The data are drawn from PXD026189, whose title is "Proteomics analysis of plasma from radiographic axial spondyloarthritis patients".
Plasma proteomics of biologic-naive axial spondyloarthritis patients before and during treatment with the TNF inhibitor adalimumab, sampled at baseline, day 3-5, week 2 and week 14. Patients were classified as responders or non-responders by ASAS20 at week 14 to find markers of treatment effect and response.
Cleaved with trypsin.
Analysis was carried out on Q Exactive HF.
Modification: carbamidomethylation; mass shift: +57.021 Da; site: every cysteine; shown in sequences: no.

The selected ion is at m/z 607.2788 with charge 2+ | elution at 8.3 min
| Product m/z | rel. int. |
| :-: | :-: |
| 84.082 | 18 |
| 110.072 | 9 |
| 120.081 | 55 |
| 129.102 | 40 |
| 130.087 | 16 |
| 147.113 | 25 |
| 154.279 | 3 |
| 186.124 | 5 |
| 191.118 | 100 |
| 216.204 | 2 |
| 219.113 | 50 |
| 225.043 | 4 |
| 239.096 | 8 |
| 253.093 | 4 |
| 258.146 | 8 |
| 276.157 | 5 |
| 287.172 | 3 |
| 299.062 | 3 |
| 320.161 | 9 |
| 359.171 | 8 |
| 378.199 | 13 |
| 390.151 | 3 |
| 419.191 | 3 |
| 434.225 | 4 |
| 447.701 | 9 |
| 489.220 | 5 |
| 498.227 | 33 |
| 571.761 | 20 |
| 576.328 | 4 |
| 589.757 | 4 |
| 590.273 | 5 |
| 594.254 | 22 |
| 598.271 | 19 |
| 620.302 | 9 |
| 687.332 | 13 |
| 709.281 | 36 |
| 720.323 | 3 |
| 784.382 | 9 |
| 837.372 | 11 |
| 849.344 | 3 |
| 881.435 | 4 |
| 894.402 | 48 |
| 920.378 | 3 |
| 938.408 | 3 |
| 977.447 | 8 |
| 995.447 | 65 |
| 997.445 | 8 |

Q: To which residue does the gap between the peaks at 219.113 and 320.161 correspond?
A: Between the peaks lies a gap of 101.048, matching threonine (T), for which the residue mass is 101.048.

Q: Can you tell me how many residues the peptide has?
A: The peptide is 11 residues long.

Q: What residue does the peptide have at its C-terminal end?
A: It is lysine (K).

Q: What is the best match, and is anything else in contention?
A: AFTGKDCGTEK
Match confidence: 0.99
Could also be: none found

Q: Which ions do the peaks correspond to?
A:
84.082  K-NH3 immonium
120.081  F immonium
129.102  y1-H2O
130.087  y1-NH3
147.113  y1
186.124  int(GK)
191.118  a2
219.113  b2
258.146  y2-H2O
276.157  y2
287.172  int(TGK)
320.161  b3
359.171  b4-H2O
419.191  y7^2
434.225  y4
447.701  y8^2
489.220  y9-H2O^2
498.227  y9^2
571.761  y10^2
594.254  y5
598.271  p-H2O^2
620.302  b6
709.281  y6
894.402  y8
938.408  b9
977.447  y9-H2O
995.447  y9

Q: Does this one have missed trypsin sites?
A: Missed cleavage count: 1; located after K5.

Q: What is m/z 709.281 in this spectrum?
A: Assignment for m/z 709.281: y6, i.e. the last 6 residues (DCGTEK), charge 1+.

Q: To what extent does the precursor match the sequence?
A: The expected m/z is 607.2795, making the error -1.2 ppm.

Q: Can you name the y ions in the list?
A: y1, y2, y4, y5, y6, y7, y8, y9 and y10.